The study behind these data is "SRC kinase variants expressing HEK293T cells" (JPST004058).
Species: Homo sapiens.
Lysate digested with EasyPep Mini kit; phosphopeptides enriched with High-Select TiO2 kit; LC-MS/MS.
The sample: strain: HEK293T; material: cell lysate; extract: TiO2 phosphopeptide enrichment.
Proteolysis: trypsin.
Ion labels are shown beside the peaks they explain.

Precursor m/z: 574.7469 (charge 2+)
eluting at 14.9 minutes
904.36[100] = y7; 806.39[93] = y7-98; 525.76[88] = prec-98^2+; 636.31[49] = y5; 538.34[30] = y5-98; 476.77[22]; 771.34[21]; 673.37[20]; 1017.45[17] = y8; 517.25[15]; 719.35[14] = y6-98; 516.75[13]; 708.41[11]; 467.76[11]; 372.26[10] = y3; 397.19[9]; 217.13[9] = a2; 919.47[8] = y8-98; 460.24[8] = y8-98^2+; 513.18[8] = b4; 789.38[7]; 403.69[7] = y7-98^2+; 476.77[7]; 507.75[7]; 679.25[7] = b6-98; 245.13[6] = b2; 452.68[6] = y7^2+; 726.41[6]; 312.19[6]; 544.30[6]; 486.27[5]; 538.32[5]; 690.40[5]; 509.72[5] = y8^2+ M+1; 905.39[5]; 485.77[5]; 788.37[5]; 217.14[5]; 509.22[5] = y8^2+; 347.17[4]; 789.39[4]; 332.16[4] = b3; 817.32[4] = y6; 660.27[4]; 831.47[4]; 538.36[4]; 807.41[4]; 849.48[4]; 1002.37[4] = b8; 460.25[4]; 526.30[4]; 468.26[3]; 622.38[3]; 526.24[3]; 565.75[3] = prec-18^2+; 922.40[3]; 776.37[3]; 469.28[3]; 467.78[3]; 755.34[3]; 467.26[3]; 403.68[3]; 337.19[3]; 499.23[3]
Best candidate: MIST[Phospho]PS[Phospho]PKK (0.99)
Mods: phosphorylation on T4 and phosphorylation on S6
Theoretical neutral mass: 1147.4750 Da
Backbone bonds with an ion: 6 of 8
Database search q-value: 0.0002
Source protein: Nuclear cap-binding protein subunit 3 (NCBP3, Q53F19)
Organism: Homo sapiens
Neutral mass: 1147.479 Da
Residues the ladder does not order: P5-S6, P7-K8